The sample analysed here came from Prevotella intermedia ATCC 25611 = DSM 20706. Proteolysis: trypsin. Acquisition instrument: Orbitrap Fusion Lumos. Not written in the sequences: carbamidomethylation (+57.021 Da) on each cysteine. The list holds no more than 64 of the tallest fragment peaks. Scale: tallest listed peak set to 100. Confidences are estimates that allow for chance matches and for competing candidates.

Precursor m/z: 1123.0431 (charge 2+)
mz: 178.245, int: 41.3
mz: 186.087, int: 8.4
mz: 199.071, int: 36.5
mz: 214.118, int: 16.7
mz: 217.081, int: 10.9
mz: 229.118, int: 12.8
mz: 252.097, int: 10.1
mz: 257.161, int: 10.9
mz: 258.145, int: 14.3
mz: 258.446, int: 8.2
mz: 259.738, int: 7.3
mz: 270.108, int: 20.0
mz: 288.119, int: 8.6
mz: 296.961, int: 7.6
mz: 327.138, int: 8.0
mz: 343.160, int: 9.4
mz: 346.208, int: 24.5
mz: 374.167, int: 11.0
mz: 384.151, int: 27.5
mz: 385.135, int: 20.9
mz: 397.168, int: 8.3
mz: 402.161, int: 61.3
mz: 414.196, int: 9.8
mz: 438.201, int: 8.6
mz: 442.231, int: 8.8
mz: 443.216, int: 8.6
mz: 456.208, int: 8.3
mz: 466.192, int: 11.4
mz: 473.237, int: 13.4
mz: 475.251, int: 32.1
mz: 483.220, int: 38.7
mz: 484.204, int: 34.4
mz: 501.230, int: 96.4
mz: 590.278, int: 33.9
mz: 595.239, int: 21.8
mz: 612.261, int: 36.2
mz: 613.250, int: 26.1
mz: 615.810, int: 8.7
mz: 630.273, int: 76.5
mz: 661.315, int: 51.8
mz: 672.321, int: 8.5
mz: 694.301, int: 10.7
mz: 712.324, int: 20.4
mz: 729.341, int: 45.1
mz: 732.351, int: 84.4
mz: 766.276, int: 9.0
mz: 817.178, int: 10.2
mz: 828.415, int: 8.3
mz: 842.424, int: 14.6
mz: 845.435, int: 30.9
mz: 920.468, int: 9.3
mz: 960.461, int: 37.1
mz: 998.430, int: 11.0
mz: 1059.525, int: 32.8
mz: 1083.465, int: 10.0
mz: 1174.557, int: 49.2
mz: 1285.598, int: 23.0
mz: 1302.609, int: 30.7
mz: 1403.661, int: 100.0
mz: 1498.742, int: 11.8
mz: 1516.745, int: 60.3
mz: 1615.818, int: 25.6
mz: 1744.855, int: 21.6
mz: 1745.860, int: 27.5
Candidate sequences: none found
Precursor neutral mass: 2244.072 Da